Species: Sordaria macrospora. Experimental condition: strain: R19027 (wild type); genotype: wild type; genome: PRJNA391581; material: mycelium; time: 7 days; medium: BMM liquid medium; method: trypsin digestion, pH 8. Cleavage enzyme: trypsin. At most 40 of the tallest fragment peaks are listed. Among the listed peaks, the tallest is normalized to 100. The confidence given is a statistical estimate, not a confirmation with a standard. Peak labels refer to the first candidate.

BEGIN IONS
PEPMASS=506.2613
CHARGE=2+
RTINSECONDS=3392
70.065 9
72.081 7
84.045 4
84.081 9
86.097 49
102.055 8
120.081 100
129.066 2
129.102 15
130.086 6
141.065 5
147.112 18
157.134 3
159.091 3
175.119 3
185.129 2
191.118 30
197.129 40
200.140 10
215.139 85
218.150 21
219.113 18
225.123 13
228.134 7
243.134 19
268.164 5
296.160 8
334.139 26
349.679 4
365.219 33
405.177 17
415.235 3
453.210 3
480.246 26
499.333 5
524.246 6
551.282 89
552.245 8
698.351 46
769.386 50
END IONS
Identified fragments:
- 147.112: y1+
- 218.150: y2+
- 365.219: y3+
- 480.246: y4+
- 551.282: y5+
- 698.351: y6+
- 349.679: y6++
- 769.386: y7+
- 243.134: b2+
- 129.102: y1-H2O+
- 130.086: y1-NH3+
- 200.140: y2-H2O+
- 225.123: b2-H2O+
- 296.160: b3-H2O+
- 102.055: a1+
- 215.139: a2+
- 157.134: int(LA-CO)
- 185.129: int(LA)
- 191.118: int(AF-CO)
- 219.113: int(AF)
- 334.139: int(FAD)
- 405.177: int(AFAD)
- 84.045: imm. E-H2O
- 84.081: imm. K-NH3
- 86.097: imm. L/I
- 120.081: imm. F
Sequence: ELAFADFAK, 99%
Modified residues: none
Formula: C48H70N10O14
Theoretical neutral mass: 1010.5073 Da
Share of listed intensity explained: 87%
Bonds covered: 7 of 8
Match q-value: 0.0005
Protein: Peptide hydrolase (SMACR_01126, A0A8S8ZU21)
Location: 386-394
Specificity: one end was not made by the enzyme